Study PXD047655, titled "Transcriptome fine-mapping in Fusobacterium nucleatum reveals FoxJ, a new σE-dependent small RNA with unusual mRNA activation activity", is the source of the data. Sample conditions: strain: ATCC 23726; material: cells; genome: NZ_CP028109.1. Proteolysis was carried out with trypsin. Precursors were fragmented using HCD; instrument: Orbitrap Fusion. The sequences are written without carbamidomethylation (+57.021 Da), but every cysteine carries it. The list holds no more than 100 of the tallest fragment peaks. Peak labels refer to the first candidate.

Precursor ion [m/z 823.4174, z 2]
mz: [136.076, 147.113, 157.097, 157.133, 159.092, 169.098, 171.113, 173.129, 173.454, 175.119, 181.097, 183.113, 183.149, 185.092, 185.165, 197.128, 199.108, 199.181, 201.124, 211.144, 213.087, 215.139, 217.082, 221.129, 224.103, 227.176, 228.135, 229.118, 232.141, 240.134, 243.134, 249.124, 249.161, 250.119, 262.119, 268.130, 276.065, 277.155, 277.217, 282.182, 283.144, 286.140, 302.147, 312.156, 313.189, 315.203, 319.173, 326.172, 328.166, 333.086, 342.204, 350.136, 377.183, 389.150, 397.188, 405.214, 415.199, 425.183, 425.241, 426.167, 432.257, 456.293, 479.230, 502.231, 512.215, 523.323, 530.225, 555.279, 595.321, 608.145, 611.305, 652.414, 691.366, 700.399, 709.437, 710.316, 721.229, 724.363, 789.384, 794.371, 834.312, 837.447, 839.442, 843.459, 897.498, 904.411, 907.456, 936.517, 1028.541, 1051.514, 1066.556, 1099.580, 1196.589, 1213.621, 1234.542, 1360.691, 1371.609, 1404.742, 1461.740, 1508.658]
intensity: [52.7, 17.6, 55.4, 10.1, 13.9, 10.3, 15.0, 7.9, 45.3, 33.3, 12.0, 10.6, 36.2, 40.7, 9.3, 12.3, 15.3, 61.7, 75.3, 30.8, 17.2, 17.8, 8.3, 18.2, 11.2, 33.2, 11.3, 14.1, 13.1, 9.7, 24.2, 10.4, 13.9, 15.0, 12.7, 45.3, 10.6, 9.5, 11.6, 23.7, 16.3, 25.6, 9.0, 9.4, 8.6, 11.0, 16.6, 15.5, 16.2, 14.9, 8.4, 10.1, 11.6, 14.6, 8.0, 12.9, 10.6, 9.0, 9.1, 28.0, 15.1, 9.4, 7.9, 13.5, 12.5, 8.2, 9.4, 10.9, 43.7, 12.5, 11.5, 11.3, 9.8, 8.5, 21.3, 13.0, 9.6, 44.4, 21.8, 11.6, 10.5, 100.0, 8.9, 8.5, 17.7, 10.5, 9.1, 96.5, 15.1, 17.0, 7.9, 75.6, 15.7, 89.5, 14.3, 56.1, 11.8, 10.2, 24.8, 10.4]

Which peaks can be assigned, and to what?
136.076 (imm(Y)) | 157.097 (a2) | 171.113 (int(PT-CO)) | 173.129 (int(LS-CO)) | 175.119 (y1) | 181.097 (int(PT-H2O)) | 183.113 (int(LS-H2O)) | 185.092 (b2) | 199.108 (int(PT)) | 201.124 (int(LS)) | 215.139 (int(LE-CO)) | 221.129 (int(TF-CO)) | 232.141 (y2) | 243.134 (int(LE)) | 249.124 (int(TF)) | 249.161 (int(YL-CO)) | 262.119 (int(FN)) | 268.130 (b3-H2O) | 277.155 (int(YL)) | 286.140 (b3) | 302.147 (y3-NH3) | 319.173 (y3) | 342.204 (int(VLE)) | 377.183 (int(NYV)) | 415.199 (b4-H2O) | 425.183 (int(FNY)) | 432.257 (y4) | 530.225 (b5-NH3) | 595.321 (y5) | 710.316 (b6) | 724.363 (y6) | 837.447 (y7) | 936.517 (y8) | 1051.514 (b9) | 1099.580 (y9) | 1196.589 (y10-NH3) | 1213.621 (y10) | 1360.691 (y11) | 1461.740 (y12)

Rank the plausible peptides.
SPTFNYVLEYLSGR
Match confidence: 99%

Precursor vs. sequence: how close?
Theoretical m/z 823.4147; mass error +3.3 ppm.